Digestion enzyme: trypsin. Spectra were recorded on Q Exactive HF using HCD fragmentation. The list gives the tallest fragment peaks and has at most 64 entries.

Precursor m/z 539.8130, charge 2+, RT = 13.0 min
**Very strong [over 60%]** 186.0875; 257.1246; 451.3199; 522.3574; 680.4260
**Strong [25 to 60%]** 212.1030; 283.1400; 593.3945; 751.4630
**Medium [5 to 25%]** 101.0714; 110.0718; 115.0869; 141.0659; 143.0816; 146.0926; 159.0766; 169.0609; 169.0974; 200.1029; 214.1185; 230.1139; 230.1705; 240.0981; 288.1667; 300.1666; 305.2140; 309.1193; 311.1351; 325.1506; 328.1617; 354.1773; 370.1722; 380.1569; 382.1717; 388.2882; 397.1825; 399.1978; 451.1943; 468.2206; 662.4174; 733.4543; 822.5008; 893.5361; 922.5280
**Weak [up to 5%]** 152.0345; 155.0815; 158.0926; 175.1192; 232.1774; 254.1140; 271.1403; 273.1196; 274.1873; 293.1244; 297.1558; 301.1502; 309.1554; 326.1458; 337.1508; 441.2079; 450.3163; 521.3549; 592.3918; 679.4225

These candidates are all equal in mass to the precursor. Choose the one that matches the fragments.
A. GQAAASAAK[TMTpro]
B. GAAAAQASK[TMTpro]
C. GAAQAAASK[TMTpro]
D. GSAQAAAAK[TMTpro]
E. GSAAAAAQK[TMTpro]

A, GQAAASAAK[TMTpro]. For the b and y ions, the match counts are 11 for A, 3 for B, 6 for C, 3 for D and 1 for E.

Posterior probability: 99%
Identified fragments: 451.3199 y1, 522.3574 y2, 593.3945 y3, 680.4260 y4, 751.4630 y5, 822.5008 y6, 893.5361 y7, 186.0875 b2, 257.1246 b3, 328.1617 b4, 399.1978 b5, 662.4174 y4-H2O, 733.4543 y5-H2O, 169.0609 b2-NH3, 240.0981 b3-NH3, 311.1351 b4-NH3, 382.1717 b5-NH3, 468.2206 b6-H2O, 158.0926 a2, 300.1666 a4, 115.0869 internal AA-CO, 141.0659 internal AS-H2O, 143.0816 internal AA, 159.0766 internal AS, 200.1029 internal QA, 212.1030 internal AAS-H2O, 214.1185 internal AAA, 230.1139 internal AAS, 271.1403 internal QAA, 301.1502 internal AAAS, 101.0714 immonium Q, 305.2140 intact tag